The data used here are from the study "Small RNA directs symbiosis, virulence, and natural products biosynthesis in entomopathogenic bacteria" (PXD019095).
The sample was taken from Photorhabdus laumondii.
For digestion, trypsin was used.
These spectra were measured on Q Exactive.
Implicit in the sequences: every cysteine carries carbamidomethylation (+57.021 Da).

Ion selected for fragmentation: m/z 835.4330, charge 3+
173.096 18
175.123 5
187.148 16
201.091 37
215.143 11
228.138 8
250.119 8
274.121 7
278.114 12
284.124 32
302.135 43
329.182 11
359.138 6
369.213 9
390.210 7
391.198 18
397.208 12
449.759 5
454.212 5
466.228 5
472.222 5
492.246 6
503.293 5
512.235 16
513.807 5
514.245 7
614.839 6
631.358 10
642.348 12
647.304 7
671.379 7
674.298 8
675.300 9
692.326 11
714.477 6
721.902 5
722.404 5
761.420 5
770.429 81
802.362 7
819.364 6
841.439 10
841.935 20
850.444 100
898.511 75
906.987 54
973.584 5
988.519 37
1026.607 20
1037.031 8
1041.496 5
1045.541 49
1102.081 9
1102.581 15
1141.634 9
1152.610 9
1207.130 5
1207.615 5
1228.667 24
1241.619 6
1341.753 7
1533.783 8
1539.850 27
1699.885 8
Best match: AETLNYICPTLSDKPGIQITGGR
Match probability: 0.99
PTMs: only the fixed ones
Theoretical neutral mass: 2503.2741 Da
Precursor mass error: +1.2 ppm
Backbone bonds with an ion: 16 of 22
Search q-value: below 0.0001
Taxon: Photorhabdus laumondii
Neutral mass: 2503.277 Da
Peak identities: [(390.210, "y4+"), (503.293, "y5+"), (631.358, "y6+"), (898.511, "y9+"), (449.759, "y9++"), (1026.607, "y10+"), (513.807, "y10++"), (1141.634, "y11+"), (1228.667, "y12+"), (614.839, "y12++"), (1341.753, "y13+"), (671.379, "y13++"), (721.902, "y14++"), (1539.850, "y15+"), (770.429, "y15++"), (1699.885, "y16+"), (850.444, "y16++"), (906.987, "y17++"), (988.519, "y18++"), (1045.541, "y19++"), (1102.081, "y20++"), (1152.610, "y21++"), (302.135, "b3+"), (692.326, "b6+"), (761.420, "y15-H2O++"), (841.439, "y16-H2O++"), (841.935, "y16-NH3++"), (1037.031, "y19-NH3++"), (284.124, "b3-H2O+"), (397.208, "b4-H2O+"), (512.235, "b5-NH3+"), (675.300, "b6-NH3+"), (187.148, "TL-CO internal"), (215.143, "TL internal"), (228.138, "LN internal"), (250.119, "NY-CO internal"), (274.121, "IC internal"), (278.114, "NY internal"), (329.182, "TLN internal"), (359.138, "CPT internal"), (391.198, "LNY internal"), (472.222, "ICPT internal"), (492.246, "TLNY internal"), (514.245, "PTLSD internal"), (642.348, "PTLSDK internal"), (722.404, "y14++ isotope"), (1102.581, "y20++ isotope")]